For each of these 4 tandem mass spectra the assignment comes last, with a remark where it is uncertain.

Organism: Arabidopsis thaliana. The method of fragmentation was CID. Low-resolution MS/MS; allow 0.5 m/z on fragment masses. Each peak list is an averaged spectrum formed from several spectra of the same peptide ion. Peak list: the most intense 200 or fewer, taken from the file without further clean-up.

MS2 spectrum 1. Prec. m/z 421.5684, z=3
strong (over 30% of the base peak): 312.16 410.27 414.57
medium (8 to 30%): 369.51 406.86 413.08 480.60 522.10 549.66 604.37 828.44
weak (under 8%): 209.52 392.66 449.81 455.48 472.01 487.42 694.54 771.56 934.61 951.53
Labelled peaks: 312.16: y(2), 828.44: y(6)-NH3, 951.53: b(5), 934.61: b(5)-NH3
Peptide call: (itraq8)-IQNQYHR
Match probability: 60%
Other possibilities: something unlisted [40%]

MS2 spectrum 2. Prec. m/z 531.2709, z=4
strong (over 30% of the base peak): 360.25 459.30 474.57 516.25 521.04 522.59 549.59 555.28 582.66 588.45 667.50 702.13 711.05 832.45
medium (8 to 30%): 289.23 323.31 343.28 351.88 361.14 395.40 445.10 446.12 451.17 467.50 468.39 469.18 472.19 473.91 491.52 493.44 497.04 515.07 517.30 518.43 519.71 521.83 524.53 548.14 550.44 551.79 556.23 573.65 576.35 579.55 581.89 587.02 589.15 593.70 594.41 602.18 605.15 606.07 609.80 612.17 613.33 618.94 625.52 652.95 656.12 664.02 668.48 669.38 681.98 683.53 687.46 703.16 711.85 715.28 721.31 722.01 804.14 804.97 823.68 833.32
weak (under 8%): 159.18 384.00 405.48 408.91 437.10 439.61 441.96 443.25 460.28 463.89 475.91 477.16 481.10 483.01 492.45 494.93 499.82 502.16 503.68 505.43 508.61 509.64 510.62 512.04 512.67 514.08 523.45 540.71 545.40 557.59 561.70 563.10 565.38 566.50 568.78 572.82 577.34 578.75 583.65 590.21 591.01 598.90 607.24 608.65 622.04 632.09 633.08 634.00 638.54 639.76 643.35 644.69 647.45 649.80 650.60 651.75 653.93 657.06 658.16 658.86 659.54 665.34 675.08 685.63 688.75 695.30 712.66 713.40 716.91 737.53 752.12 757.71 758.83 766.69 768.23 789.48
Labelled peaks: 516.25: y(5), 702.13: y(6) or b(10)-H2O^2+, 667.50: b(9)^2+, 711.05: b(10)^2+, 360.25: y(3), 459.30: y(4), 832.45: b(12)^2+, 804.14: b(11)^2+, 517.30: y(5) isotope, 361.14: y(3) isotope, 289.23: y(2), 460.28: y(4) isotope, 789.48: y(7), 159.18: Imm-W
Peptide call: (itraq8)-HETASIDQFSWGVANR
Match probability: 98%
Modified residues: an iTRAQ 8-plex tag on the N-terminus
Monoisotopic mass: 2121.0546 Da
Share of listed intensity explained: 27%

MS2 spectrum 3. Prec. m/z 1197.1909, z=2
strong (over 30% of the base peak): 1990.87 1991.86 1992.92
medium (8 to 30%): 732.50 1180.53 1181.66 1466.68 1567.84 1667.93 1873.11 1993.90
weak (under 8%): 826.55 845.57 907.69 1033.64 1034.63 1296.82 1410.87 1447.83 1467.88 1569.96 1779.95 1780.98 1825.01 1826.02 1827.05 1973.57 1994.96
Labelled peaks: 1180.53: y(10), 1567.84: y(14), 1181.66: y(10) isotope, 1466.68: y(13), 732.50: y(6), 1825.01: b(14), 1467.88: y(13) isotope, 1780.98: y(16) isotope, 1779.95: y(16), 1826.02: b(14) isotope, 1033.64: y(9), 826.55: b(5), 845.57: y(7), 1034.63: y(9) isotope, 1447.83: b(11)
Peptide call: (itraq8)-VPLIVTGNDFSTLYAPLIR
Match probability: 99%
Modified residues: an iTRAQ 8-plex tag on the N-terminus
Monoisotopic mass: 2392.3673 Da
Share of listed intensity explained: 26%

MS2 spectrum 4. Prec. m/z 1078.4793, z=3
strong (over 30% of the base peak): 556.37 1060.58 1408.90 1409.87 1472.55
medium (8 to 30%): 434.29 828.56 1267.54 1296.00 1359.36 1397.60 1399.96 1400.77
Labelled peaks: 1408.90: b(24)-H2O^2+, 1472.55: b(25)-H2O^2+, 556.37: y(5), 1267.54: b(20)^2+, 1296.00: b(21)^2+, 1397.60: b(9), 1359.36: b(23)-H2O^2+, 828.56: y(8), 434.29: b(1)
Peptide call: (itraq8)-EVSNC(cam)IN(deam)C(cam)DGAGSLTC(cam)TTC(cam)QGSGVQPR
Match probability: 30%
Other possibilities: (itraq8)-EVSN(deam)C(cam)INC(cam)DGAGSLTC(cam)TTC(cam)QGSGVQPR [30%]; something unlisted [40%]
Same sequence; the site is what is uncertain.